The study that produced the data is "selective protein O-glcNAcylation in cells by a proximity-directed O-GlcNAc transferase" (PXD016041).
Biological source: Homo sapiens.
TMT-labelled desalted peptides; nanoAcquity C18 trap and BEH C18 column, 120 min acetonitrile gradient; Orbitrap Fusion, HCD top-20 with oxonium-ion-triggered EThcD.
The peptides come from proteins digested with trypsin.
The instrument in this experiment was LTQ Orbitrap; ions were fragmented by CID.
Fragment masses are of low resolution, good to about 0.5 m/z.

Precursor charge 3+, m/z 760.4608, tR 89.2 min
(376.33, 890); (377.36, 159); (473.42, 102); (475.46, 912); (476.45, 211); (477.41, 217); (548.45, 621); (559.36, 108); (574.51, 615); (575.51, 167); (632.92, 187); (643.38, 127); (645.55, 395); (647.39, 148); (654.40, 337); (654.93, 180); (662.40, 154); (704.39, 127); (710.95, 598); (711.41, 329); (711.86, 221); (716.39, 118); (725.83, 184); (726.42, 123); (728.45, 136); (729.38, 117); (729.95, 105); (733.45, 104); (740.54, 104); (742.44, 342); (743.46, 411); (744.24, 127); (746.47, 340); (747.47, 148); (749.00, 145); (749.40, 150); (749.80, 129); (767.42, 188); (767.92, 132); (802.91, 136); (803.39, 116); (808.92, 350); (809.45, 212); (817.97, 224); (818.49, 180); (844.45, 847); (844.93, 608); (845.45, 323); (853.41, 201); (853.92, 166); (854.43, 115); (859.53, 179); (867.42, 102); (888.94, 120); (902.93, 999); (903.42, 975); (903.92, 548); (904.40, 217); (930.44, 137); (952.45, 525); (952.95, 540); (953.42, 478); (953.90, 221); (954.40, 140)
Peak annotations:
- y1, 376.33
- y2, 475.46
- y3, 574.51
- y4, 645.55
- y5, 746.47
- y6, 859.53
- b9++, 654.40
- b10++, 710.95
- b12++, 817.97
- b14++, 903.42
- b15++, 952.95
- y1 13C, 377.36
- y2 13C, 476.45
- y3 13C, 575.51
- y5 13C, 747.47
Candidates:
  [TMT6plex]-IDHLETIQQLLTAVVK[TMT6plex]	probable, 90%
Modifications: a TMT 6/10/11-plex tag on the N-terminus and a TMT 6/10/11-plex tag on K16; Theoretical neutral mass: 2278.3666 Da; Precursor error: -2.6 ppm; Explained intensity: 36%; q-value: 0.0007; Protein: YEATS domain-containing protein 2 (YEATS2, Q9ULM3); Species: Homo sapiens; Stretches of unproven order: I1-Q9